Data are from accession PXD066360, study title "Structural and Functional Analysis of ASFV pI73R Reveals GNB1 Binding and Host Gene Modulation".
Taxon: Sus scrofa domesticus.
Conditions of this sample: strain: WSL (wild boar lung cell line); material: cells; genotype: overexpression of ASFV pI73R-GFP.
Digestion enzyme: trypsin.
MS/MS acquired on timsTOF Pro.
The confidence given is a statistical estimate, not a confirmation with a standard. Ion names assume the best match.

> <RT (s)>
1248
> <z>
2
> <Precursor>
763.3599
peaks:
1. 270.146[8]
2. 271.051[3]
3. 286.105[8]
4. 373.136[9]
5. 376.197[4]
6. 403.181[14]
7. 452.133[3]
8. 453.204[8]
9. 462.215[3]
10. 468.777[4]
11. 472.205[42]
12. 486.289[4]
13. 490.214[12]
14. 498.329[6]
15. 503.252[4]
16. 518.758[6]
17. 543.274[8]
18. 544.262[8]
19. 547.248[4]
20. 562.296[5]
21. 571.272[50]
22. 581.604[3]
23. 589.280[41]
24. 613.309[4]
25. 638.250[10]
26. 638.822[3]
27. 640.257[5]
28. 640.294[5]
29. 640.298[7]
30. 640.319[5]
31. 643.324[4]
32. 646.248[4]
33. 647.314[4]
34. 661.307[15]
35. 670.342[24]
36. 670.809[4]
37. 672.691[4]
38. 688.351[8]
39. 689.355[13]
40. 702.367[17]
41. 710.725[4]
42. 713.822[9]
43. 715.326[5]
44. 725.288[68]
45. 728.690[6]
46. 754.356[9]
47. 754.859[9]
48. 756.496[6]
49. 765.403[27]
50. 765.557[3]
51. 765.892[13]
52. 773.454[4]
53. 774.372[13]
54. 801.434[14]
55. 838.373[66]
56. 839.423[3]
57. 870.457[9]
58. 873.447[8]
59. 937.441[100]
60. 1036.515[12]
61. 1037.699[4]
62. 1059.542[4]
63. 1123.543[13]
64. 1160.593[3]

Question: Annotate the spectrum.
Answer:
376.20: y3
638.25: y5
725.29: y6
838.37: y7
937.44: y8
1036.52: y9
518.76: y9++
1123.54: y10
713.82: y13++
403.18: b4
490.21: b5
589.28: b6
688.35: b7
801.43: b8
774.37: y7-CH4SO
873.45: y8-CH4SO
1059.54: y10-CH4SO
1160.59: y11-CH4SO
661.31: y12-H2O++
472.21: b5-H2O
571.27: b6-H2O
670.34: b7-H2O
870.46: b9-H2O
754.36: prec-H2O++
754.86: prec-H2O++ 13C

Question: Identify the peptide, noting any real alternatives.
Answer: VSDTSVVLSM[+15.9949]DNSR
ID confidence: 99%
Close rivals: none close

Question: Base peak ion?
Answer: m/z 937.441 is due to y8, that is, the last 8 residues (VLSMDNSR), charge 1+.

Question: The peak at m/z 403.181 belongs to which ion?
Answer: The ion observed at m/z 403.181 is b4. It represents the first 4 residues (VSDT), charge 1+.

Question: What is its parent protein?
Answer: Keratin, type II cytoskeletal 7 (A0A8D0WWS4), residues 243 to 256 (not unique: other genes encoding it, 6).